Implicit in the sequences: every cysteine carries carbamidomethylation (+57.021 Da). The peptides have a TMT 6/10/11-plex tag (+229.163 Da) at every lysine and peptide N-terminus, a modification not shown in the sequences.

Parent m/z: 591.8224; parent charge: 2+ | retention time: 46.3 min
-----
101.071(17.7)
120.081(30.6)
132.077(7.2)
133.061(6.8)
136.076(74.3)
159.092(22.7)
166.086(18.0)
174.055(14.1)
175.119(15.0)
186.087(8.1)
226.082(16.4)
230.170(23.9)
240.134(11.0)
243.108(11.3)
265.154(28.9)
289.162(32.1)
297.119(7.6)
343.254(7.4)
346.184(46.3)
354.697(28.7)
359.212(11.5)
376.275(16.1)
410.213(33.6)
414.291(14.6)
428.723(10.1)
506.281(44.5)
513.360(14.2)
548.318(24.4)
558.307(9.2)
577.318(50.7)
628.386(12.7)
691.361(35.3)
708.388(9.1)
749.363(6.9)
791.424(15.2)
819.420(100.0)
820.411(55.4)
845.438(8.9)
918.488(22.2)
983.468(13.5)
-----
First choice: EFANQVVF (99%)
Modified residues: only the fixed ones; Monoisotopic mass: 1181.6284 Da; Intensity explained: 43%; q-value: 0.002; From protein: Large ribosomal subunit protein uL23 (rplW, A0A6P1ZCS1); Location: 21-28; Protein's organism: Oceanidesulfovibrio marinus; Precursor neutral mass: 1181.630 Da; Peptide ends: one end was not made by the enzyme
Ions assigned:
- 166.086: y1
- 265.154: y2
- 359.212: b1
- 506.281: b2
- 577.318: b3
- 691.361: b4
- 819.420: b5
- 918.488: b6
- 791.424: a5
- 101.071: Imm-Q
- 120.081: Imm-F
- 230.170: intact tag

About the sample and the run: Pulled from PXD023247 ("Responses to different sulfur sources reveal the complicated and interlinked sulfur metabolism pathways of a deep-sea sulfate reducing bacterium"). Taxonomy: Oceanidesulfovibrio marinus. Conditions of this sample: run type: fraction series; strain: CS1; material: cells. The digesting enzyme was trypsin. The spectra come from Q Exactive Plus, and fragmentation was by HCD.